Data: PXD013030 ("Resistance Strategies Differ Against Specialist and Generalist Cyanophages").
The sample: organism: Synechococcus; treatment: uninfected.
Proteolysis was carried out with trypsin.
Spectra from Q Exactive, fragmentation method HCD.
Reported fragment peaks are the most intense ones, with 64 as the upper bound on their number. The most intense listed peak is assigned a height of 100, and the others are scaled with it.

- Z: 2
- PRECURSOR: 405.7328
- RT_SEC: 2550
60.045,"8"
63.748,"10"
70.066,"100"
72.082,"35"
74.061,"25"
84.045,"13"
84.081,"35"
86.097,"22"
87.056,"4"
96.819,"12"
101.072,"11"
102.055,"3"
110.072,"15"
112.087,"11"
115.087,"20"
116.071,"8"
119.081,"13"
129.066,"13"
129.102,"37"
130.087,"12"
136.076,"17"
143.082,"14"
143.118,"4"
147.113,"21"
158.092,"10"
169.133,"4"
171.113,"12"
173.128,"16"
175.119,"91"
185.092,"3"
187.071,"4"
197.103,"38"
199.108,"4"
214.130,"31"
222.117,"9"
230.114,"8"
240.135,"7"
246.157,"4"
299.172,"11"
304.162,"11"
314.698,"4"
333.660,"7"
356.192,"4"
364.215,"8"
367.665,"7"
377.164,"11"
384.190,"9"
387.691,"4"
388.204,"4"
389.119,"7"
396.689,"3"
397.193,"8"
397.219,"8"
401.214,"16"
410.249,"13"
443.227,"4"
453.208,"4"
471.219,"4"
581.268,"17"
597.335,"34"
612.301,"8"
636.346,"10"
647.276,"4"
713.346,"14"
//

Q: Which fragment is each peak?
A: 175.119: y1, 304.162: y2, 401.214: y3, 597.335: y5, 299.172: y5^2+, 214.130: b2, 410.249: b4, 636.346: b6, 158.092: y1-17, 384.190: y3-17, 197.103: b2-17, 397.219: prec-17^2+, 70.066: imm. P, 72.082: imm. V, 84.045: imm. E-18, 102.055: imm. E, 112.087: imm. R-17

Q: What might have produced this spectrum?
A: GRPVPER
Reliability: probable
Next best: none

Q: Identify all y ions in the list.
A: y1, y2, y3 and y5.